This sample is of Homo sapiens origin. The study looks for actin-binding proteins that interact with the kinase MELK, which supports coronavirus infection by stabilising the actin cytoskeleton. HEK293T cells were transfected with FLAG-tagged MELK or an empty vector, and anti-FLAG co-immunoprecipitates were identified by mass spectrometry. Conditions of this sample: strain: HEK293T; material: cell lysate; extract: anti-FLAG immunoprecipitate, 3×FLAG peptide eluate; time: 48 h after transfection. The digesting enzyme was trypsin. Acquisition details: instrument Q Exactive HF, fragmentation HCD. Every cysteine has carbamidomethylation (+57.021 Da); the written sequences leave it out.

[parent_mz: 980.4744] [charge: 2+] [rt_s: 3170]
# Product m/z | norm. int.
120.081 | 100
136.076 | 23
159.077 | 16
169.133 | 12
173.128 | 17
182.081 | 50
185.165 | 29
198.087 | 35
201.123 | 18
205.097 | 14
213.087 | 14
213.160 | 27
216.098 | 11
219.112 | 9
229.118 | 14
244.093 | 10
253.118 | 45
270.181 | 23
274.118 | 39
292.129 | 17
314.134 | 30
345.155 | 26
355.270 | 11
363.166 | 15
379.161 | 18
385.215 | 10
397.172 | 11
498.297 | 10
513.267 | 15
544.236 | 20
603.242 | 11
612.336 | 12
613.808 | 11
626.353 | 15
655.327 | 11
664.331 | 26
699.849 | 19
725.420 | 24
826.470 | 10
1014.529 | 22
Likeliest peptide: IVGLDQVTGMTETAFGSAY (prob. 99%)
Modified residues: none | Formula: C86H134N20O30S | Theoretical neutral mass: 1958.9295 Da | Mass error: +2.4 ppm | Backbone bonds with an ion: 11 of 18 | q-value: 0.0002 | Organism: Homo sapiens | Peptide ends: one end was not made by the enzyme | Residues whose order the peaks leave open: I1-V2, L4-D5, G9-M10, T11-A14, G16-S17
Peaks accounted for:
182.081 y1+
253.118 y2+
397.172 y4+
544.236 y5+
213.160 b2+
270.181 b3+
498.297 b5+
626.353 b6+
725.420 b7+
826.470 b8+
1014.529 b10+
379.161 y4-H2O+
185.165 a2+
159.077 internal-TG
173.128 internal-VT-CO
198.087 internal-GSA-H2O
201.123 internal-VT
205.097 internal-FG
216.098 internal-GSA
219.112 internal-AF
229.118 internal-LD
244.093 internal-DQ
274.118 internal-FGS-H2O
292.129 internal-FGS
363.166 internal-AFGS
120.081 F immonium
136.076 Y immonium